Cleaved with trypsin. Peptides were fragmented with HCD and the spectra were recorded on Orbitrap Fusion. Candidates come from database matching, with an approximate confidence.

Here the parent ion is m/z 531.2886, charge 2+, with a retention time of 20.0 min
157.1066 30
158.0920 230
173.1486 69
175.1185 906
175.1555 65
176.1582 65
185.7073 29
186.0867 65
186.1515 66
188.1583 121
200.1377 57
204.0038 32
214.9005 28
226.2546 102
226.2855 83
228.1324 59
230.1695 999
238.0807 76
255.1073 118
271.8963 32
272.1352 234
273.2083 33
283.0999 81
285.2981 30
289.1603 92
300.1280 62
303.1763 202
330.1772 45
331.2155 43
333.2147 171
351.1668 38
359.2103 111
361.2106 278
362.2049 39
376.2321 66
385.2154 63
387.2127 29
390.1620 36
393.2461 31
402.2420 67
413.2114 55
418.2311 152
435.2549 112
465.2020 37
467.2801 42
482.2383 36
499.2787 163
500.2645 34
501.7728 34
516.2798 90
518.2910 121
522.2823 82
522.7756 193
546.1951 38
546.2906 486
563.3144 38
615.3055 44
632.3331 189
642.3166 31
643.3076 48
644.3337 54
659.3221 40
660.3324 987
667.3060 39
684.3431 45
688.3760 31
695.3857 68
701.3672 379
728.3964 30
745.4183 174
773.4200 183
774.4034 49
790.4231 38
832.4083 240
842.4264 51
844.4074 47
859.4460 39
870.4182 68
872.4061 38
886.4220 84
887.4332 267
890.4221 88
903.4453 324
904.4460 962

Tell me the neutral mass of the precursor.
It is 1060.563 Da, since (m/z − 1.00728) × 2 gives that value.

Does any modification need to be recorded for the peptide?
Yes. What should be reported: a TMT 6/10/11-plex tag on the N-terminus.

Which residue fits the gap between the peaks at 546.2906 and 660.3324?
The gap amounts to 114.0418; the matching residue is asparagine (N) at residue mass 114.0429.

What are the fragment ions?
y(1)-H2O = 157.11; y(1)-NH3 = 158.09; y(1) = 175.12; int. GQ = 186.09; int. NL-CO = 200.14; int. NL = 228.13; cleaved tag = 230.17; y(2)-NH3 = 272.14; y(2) = 289.16; int. GQN = 300.13; a(1) = 333.21; b(1) = 361.21; y(3)-NH3 = 385.22; y(3) = 402.24; int. GQNL = 413.21; b(2) = 418.23; y(4) = 516.28; a(3) = 518.29; parent-H2O(2+) = 522.28; parent-NH3(2+) = 522.78; b(3) = 546.29; a(4) = 632.33; b(4)-H2O = 642.32; b(4)-NH3 = 643.31; b(4) = 660.33; y(6)-NH3 = 684.34; y(6) = 701.37; a(5) = 745.42; b(5) = 773.42

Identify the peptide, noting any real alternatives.
[+229.1629]-MGQNLNR
Probability correct: 0.99